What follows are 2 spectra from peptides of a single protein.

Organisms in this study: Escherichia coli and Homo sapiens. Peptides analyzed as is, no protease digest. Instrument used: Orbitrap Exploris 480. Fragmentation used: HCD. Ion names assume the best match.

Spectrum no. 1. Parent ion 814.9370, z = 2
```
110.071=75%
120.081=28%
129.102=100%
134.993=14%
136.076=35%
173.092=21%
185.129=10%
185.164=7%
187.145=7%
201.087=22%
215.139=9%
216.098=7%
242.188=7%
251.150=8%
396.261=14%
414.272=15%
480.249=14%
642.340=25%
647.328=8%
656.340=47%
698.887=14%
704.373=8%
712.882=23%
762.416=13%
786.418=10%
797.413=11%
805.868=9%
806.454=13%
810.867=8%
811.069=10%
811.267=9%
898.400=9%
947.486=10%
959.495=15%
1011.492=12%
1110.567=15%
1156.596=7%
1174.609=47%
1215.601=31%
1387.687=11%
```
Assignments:
mz,ion
110.071,H immonium
136.076,Y immonium
173.092,int(AT)
185.129,int(LA)
242.188,b2+
251.150,int(HL)
396.261,b4-H2O+
414.272,b4+
647.328,b12-H2O++
656.340,b12++
704.373,b13-NH3++
712.882,b13++
762.416,b14++
797.413,y7+
947.486,b9+
1156.596,b11-H2O+
1174.609,b11+
1215.601,y11+
1387.687,y13+
Best match: KLATPTYGDLNHLVS
Confidence: confident
Not ruled out: none

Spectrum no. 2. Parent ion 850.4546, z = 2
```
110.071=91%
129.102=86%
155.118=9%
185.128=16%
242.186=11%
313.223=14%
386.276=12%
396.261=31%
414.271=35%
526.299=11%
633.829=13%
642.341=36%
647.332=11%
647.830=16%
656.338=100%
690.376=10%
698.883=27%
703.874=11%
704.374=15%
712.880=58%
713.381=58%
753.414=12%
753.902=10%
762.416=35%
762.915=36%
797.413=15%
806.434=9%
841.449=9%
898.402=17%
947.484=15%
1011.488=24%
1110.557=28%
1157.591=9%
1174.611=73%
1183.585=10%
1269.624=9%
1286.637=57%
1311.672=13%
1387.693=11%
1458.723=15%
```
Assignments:
mz,ion
110.071,H immonium
185.128,int(LA)
242.186,b2+
313.223,b3+
386.276,a4+
396.261,b4-H2O+
414.271,b4+
526.299,y5+
647.332,b12-H2O++
647.830,b12-NH3++
656.338,b12++
703.874,b13-H2O++
704.374,b13-NH3++
712.880,b13++
713.381,b13++ isotope
753.902,b14-NH3++
762.416,b14++
762.915,b14++ isotope
797.413,b15-NH3++
841.449,precursor-H2O++
947.484,b9+
1157.591,b11-NH3+
1174.611,b11+
1286.637,y12+
1311.672,b12+
1387.693,y13+
1458.723,y14+
Best match: KLATPTYGDLNHLVSA
Confidence: confident
Not ruled out: none

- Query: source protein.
  Tubulin beta-3 chain (TUBB3, Q13509, Homo sapiens).

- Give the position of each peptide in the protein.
  KLATPTYGDLNHLVS (216-230), KLATPTYGDLNHLVSA (216-231).

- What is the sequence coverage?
  Residue count: 16 covered of 450 total (4%).